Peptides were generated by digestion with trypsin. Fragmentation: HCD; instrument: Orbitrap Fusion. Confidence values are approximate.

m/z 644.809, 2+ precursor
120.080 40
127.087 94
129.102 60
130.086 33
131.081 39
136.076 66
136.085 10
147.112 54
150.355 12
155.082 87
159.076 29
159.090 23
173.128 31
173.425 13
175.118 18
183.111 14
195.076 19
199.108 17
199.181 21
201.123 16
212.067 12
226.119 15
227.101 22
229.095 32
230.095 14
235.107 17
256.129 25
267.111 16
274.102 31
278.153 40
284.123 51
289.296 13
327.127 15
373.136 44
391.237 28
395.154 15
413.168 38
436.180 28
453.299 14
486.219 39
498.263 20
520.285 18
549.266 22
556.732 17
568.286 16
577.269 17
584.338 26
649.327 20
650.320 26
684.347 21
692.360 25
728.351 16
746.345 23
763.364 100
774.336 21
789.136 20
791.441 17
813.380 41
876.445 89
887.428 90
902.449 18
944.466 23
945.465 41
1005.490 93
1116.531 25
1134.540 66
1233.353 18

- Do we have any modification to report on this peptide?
  No, there is none to report.

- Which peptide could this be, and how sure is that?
  GPEEINEELMK (confidence 0.99)

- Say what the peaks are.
  763.364 y6; 127.087 a2; 1005.490 y8; 876.445 y7; 155.082 b2; 1134.540 y9; 129.102 y1-H2O; 147.112 y1; 284.123 b3; 373.136 int. NEE; 278.153 y2; 486.219 int. EEIN; 413.168 b4; 130.086 y1-NH3; 391.237 y3; 256.129 a3; 1116.531 y9-H2O; 746.345 y6-NH3; 227.101 int. PE; 649.327 y5; 520.285 y4; 199.108 int. PE-CO; 395.154 b4-H2O

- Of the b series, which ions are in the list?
  b2, b3 and b4.

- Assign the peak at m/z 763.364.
  What appears at m/z 763.364 is y6, namely the last 6 residues (NEELMK), charge 1+.

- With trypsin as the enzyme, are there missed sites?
  The peptide contains none.

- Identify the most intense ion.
  The peak at m/z 763.364 comes from y6, that is, the last 6 residues (NEELMK), charge 1+.